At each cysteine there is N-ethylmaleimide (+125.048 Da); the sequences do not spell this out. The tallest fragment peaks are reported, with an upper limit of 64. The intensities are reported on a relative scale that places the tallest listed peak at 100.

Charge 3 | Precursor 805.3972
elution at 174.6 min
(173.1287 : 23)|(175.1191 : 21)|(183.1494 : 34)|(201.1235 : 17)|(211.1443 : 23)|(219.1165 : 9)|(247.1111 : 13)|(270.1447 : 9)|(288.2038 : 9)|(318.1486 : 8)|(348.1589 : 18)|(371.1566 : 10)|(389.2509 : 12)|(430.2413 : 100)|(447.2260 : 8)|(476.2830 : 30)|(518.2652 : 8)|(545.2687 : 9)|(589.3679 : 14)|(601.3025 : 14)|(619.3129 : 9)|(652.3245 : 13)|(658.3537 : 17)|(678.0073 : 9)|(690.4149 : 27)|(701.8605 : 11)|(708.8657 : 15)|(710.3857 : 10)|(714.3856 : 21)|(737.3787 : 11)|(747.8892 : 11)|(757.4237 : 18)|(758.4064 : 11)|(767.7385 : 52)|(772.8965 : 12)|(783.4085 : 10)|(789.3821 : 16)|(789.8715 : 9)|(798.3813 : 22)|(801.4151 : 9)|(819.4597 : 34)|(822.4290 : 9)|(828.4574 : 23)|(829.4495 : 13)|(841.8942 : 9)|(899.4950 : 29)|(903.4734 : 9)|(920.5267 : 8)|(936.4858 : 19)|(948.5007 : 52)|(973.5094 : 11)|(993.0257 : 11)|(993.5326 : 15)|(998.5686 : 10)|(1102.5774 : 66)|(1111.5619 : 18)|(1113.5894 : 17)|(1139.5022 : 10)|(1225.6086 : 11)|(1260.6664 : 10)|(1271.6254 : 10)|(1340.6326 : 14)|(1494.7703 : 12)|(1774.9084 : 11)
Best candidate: TVM[Oxidation]VATISPSADNYEETLSTLR
Estimated confidence: 99%
Other possibilities: none
Share of listed intensity explained: 39%
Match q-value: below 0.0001
Residues the ladder does not order: T1-V2, P9-A11
Marked peaks: a2 = 173.13; y1 = 175.12; b2 = 201.12; y2 = 288.20; int M[Oxidation]VA = 318.15; b3 = 348.16; int PSAD = 371.16; y3 = 389.25; b4 = 447.23; y4 = 476.28; b5 = 518.27; y5 = 589.37; b6-H2O = 601.30; b6 = 619.31; y6 = 690.41; b7-H2O = 714.39; y14-H2O++ = 789.38; y14-NH3++ = 789.87; y14++ = 798.38; b8-H2O = 801.42; y7 = 819.46; y15++ = 841.89; y8 = 948.50; y9 = 1111.56; y10 = 1225.61; y11 = 1340.63

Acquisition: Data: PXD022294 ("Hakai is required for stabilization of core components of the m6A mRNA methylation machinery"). The sample was obtained from Drosophila melanogaster. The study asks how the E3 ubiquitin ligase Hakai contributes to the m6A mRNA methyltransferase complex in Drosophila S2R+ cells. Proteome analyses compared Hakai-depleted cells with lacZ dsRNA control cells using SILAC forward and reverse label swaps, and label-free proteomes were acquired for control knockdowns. Recorded for this sample: strain: S2R+; material: cells; genotype: control knockdown (lacZ dsRNA). Proteins were proteolysed with trypsin. Precursors were fragmented using HCD; instrument: Q Exactive Plus.